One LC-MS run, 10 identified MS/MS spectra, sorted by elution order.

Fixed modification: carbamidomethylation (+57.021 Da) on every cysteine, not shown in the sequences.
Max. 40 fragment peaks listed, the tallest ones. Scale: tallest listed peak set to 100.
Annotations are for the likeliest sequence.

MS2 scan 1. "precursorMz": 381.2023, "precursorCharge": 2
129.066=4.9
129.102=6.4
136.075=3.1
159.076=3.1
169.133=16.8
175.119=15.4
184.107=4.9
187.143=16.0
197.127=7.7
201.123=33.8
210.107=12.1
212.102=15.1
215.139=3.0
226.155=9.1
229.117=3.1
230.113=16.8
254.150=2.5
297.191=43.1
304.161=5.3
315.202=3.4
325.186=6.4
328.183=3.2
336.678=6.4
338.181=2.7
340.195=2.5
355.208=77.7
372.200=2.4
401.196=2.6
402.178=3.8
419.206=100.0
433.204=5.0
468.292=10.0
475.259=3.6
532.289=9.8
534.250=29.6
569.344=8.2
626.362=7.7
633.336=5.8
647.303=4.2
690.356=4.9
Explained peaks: 129.066 (b2), 175.119 (y1), 212.102 (b3-H2O), 230.113 (b3), 325.186 (b4-H2O), 336.678 (y6-H2O(2+)), 355.208 (y3-CH4SO), 372.200 (prec-H2O(2+)), 401.196 (y3-H2O), 402.178 (y3-NH3), 419.206 (y3), 468.292 (y4-CH4SO), 532.289 (y4), 626.362 (y6-CH4SO), 633.336 (y5), 690.356 (y6)
What it could be:
* AGTIPM[Oxidation]R | high
Modifications: oxidation on M6; Formula: C31H56N10O10S; Cleavages seen: 5 of 6; Order taken from the database: P5-M6

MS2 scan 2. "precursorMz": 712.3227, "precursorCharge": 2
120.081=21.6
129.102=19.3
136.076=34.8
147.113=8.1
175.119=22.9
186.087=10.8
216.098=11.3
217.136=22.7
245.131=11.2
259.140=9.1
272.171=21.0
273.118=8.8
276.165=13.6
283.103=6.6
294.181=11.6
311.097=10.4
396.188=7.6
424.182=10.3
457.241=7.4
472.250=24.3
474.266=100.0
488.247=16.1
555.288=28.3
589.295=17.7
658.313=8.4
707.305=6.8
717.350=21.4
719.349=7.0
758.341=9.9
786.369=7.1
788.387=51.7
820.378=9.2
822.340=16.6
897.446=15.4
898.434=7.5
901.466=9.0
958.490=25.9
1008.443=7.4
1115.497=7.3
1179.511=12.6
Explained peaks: 175.119 (y1), 217.136 (a2), 245.131 (b2), 707.305 (y7), 758.341 (y8-CH4SO), 822.340 (y8), 1008.443 (y10), 1179.511 (y12)
What it could be:
* MLGNSVDAM[Oxidation]ADGAR | fairly high
Modifications: oxidation on M9; Formula: C55H94N18O22S2; Cleavages seen: 5 of 13; Order taken from the database: M1-L2, G3-N4, S5-V6, A8-A13

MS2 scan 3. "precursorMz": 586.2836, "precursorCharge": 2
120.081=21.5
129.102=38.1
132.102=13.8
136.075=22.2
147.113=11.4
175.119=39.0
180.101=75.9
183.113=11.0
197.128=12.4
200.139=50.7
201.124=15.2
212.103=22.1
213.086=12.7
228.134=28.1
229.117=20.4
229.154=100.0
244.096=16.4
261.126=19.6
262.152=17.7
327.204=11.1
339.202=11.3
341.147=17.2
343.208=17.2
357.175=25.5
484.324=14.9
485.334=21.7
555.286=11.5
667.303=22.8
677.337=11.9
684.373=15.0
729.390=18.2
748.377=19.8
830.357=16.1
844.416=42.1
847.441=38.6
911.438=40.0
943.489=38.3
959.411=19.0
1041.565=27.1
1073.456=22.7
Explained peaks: 136.075 (imm Y), 175.119 (y1), 197.128 (b2-CH4SO), 261.126 (b2), 677.337 (y5), 684.373 (y6-CH4SO), 748.377 (y6), 847.441 (y7-CH4SO), 911.438 (y7)
What it could be:
* LM[Oxidation]YAQLM[Oxidation]NR | high
Modifications: oxidation on M2 and oxidation on M7; Formula: C49H82N14O15S2; Cleavages seen: 4 of 8; Order taken from the database: L1-M2, Q5-N8

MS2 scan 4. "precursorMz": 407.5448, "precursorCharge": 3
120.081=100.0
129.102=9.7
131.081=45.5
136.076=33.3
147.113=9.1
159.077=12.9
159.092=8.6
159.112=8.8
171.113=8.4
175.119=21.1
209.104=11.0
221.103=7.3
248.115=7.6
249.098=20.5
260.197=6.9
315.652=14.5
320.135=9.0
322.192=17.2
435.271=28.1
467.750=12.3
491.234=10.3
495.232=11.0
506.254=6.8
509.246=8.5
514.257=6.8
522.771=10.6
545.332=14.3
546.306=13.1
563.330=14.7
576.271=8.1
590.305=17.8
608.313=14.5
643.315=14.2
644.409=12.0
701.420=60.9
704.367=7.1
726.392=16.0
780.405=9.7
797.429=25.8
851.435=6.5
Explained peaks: 120.081 (imm F), 131.081 (a2), 136.076 (imm Y), 159.077 (b2), 175.119 (y1), 209.104 (internal-HA), 322.192 (y2), 435.271 (y3), 467.750 (y7(2+)), 495.232 (b5), 546.306 (y4-NH3), 563.330 (y4), 726.392 (y5), 780.405 (y6-NH3), 797.429 (y6)
What it could be:
* SAQHAYQLFR | high
Modifications: none; Formula: C55H81N17O15; Cleavages seen: 8 of 9; Source protein: Serine protease SPPA, chloroplastic (SPPA, Q9C9C0); Organism: Arabidopsis thaliana; Order taken from the database: S1-A2

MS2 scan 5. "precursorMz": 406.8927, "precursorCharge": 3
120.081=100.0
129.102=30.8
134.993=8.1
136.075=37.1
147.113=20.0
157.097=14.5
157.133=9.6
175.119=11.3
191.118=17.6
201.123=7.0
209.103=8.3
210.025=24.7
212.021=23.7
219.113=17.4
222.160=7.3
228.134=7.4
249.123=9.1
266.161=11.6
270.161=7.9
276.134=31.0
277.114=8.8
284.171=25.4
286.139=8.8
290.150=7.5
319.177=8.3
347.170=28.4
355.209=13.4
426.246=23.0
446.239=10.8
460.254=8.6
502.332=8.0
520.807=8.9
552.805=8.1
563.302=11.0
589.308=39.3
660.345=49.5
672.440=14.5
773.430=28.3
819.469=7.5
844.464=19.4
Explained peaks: 120.081 (imm F), 129.102 (a2), 136.075 (imm Y), 147.113 (y1), 157.097 (b2), 191.118 (internal-AF-CO), 209.103 (internal-AH), 219.113 (internal-AF), 228.134 (b3), 266.161 (y2-H2O), 276.134 (internal-GAF), 284.171 (y2), 290.150 (internal-AFA), 347.170 (internal-GAFA), 355.209 (y3), 426.246 (y4), 446.239 (b5), 589.308 (y5), 660.345 (y6), 773.430 (y7), 844.464 (y8)
What it could be:
* VGAFALAYAAHK | high
Modifications: none; Formula: C58H87N15O14; Cleavages seen: 10 of 11; Order taken from the database: V1-G2
Probably co-isolated: LGDIM[Oxidation]GLLNKK/3 at m/z 406.57, with 286.139 (b3), 502.332 (y4), 672.440 (y6), 819.469 (y7)

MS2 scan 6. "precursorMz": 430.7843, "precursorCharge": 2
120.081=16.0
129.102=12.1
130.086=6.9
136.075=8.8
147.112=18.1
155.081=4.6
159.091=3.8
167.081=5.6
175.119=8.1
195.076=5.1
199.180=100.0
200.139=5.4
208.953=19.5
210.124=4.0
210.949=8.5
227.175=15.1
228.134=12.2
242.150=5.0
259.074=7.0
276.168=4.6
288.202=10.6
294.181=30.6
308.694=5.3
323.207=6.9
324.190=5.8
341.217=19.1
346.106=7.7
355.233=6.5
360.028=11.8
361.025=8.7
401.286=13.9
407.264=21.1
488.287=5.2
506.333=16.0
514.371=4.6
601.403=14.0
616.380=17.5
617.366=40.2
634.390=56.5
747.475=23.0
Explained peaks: 120.081 (imm F), 129.102 (y1-H2O), 130.086 (y1-NH3), 147.112 (y1), 199.180 (a2), 200.139 (internal-QV-CO), 227.175 (b2), 228.134 (internal-QV), 242.150 (internal-IQ), 276.168 (y2-H2O), 294.181 (y2), 341.217 (internal-IQV), 355.233 (b3), 407.264 (y3), 488.287 (internal-QVLF), 506.333 (y4), 617.366 (y5-NH3), 634.390 (y5), 747.475 (y6)
What it could be:
* LIQVLFK | high
Modifications: none; Formula: C43H73N9O9; Cleavages seen: 6 of 6; Order taken from the database: none

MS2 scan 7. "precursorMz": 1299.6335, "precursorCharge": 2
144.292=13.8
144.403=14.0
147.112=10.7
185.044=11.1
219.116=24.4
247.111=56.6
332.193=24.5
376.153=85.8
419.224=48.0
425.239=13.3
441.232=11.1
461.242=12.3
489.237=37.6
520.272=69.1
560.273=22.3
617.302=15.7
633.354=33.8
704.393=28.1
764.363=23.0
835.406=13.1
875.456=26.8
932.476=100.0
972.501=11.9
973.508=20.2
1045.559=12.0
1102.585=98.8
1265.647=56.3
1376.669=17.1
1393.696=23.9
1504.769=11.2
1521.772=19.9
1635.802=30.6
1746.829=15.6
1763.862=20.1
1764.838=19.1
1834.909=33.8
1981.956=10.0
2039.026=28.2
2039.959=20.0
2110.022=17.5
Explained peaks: 147.112 (y1), 219.116 (a2), 247.111 (b2), 332.193 (y3), 376.153 (b3), 419.224 (y4), 425.239 (b4-CH4SO), 461.242 (a4), 489.237 (b4), 520.272 (y5), 560.273 (b5), 617.302 (b6), 633.354 (y6), 704.393 (y7), 764.363 (b7), 835.406 (b8), 875.456 (y9), 932.476 (y10), 1045.559 (y11), 1102.585 (y12), 1265.647 (y13), 1376.669 (y14-NH3), 1393.696 (y14), 1521.772 (y15), 1635.802 (y16), 1746.829 (y17-NH3), 1763.862 (y17), 1834.909 (y18), 1981.956 (y19), 2110.022 (y21)
What it could be:
* M[Oxidation]VEIAGFAQNQQYGLGGNALTSGQK | high
Modifications: oxidation on M1; Formula: C111H176N32O38S; Cleavages seen: 21 of 24; Source protein: (thale cress) hypothetical protein (AXX17_At1g48980, A0A178W6Q7); Organism: Arabidopsis thaliana; Order taken from the database: M1-V2, G17-N18, G23-Q24

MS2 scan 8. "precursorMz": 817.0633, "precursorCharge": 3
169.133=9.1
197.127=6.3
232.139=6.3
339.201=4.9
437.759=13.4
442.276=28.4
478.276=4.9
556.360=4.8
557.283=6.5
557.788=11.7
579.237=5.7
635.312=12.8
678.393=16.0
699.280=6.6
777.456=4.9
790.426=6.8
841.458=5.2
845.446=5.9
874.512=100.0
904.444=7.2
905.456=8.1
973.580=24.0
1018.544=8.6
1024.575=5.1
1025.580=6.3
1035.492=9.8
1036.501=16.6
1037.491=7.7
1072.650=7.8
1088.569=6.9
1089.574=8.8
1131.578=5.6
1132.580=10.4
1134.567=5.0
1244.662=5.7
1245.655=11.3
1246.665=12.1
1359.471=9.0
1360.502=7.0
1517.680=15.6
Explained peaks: 437.759 (y8(2+)), 478.276 (y4), 678.393 (y6), 699.280 (b6), 777.456 (y7), 874.512 (y8), 973.580 (y9), 1072.650 (y10)
What it could be:
* LGM[Oxidation]M[Oxidation]SFFEEDGTVVPVTVVGFR | fairly high
Modifications: oxidation on M3 and oxidation on M4; Formula: C110H169N25O34S2; Cleavages seen: 7 of 21; Order taken from the database: L1-F6, F7-T12, T17-V18, V19-R22
Probably co-isolated: RSVYEPLQTGLIAIDSM[Oxidation]IPIGR/3 at m/z 815.78, with 232.139 (y2), 442.276 (y4), 635.312 (b5), 845.446 (b7), 1088.569 (y10), 1131.578 (b10), 1244.662 (b11)

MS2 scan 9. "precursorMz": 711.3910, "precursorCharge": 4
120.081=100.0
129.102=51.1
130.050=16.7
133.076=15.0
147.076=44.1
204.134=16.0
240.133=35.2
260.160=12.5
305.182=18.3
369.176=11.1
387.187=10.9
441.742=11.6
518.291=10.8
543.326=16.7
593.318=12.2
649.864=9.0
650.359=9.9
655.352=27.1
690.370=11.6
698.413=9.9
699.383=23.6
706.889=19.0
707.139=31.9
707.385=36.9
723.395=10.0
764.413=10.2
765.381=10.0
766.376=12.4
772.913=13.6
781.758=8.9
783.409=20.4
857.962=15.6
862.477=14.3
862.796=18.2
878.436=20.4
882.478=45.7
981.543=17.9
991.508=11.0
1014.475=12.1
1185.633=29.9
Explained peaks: 120.081 (imm F), 129.102 (y1-H2O), 204.134 (y2), 240.133 (b2-H2O), 305.182 (y3), 369.176 (b3-H2O), 387.187 (b3), 441.742 (y8(2+)), 518.291 (y5), 593.318 (y11(2+)), 649.864 (y12(2+)), 655.352 (y6), 690.370 (b13-H2O(2+)), 699.383 (b13(2+)), 706.889 (prec-H2O(4+)), 707.139 (prec-NH3(4+)), 707.385 (prec-NH3(4+) isotope), 723.395 (y13(2+)), 764.413 (b14-NH3(2+)), 766.376 (y7-NH3), 772.913 (b14(2+)), 781.758 (y22(3+)), 783.409 (y7), 857.962 (b16(2+)), 862.477 (y24(3+)), 882.478 (y8), 981.543 (y9), 1185.633 (y11)
What it could be:
* EKELANGRLAMLAFLGFVVQHNVTGK | high
Modifications: none; Formula: C128H208N36O35S; Cleavages seen: 14 of 25; Order taken from the database: E1-K2, A5-A13, N22-V23, G25-K26

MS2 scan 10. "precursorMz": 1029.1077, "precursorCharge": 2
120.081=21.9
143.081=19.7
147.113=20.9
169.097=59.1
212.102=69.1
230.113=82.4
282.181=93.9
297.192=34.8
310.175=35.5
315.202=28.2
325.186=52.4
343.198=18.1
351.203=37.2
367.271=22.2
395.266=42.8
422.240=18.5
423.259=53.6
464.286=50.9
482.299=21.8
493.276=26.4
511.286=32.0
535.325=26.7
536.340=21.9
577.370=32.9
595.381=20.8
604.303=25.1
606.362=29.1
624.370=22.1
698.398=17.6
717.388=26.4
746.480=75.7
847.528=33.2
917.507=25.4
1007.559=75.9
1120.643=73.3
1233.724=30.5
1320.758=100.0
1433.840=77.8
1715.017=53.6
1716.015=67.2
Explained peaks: 143.081 (b2), 147.113 (y1), 169.097 (internal-PA), 212.102 (b3-H2O), 230.113 (b3), 282.181 (internal-LPA), 310.175 (y2), 315.202 (a4), 325.186 (b4-H2O), 343.198 (b4), 395.266 (internal-LPAI), 422.240 (b5-H2O), 423.259 (y3), 482.299 (internal-PAIIS), 493.276 (b6-H2O), 511.286 (b6), 536.340 (y4), 595.381 (internal-PAIISL), 606.362 (b7-H2O), 624.370 (b7), 746.480 (y6), 847.528 (y7), 1007.559 (y8), 1120.643 (y9), 1233.724 (y10), 1320.758 (y11), 1433.840 (y12), 1715.017 (y15), 1716.015 (y15 isotope)
What it could be:
* AASLPAIISLLCTPLILYK | high
Modifications: only the fixed ones; Formula: C97H165N21O25S; Cleavages seen: 15 of 18; Order taken from the database: P5-A6, P14-L15

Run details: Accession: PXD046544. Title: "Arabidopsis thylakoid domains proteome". The sample under study is from Arabidopsis thaliana. Sample details: strain: Col-0; genotype: wild type; material: thylakoid stroma lamellae fraction. The digestion used trypsin. Mass spectrometer Q Exactive, fragmentation HCD.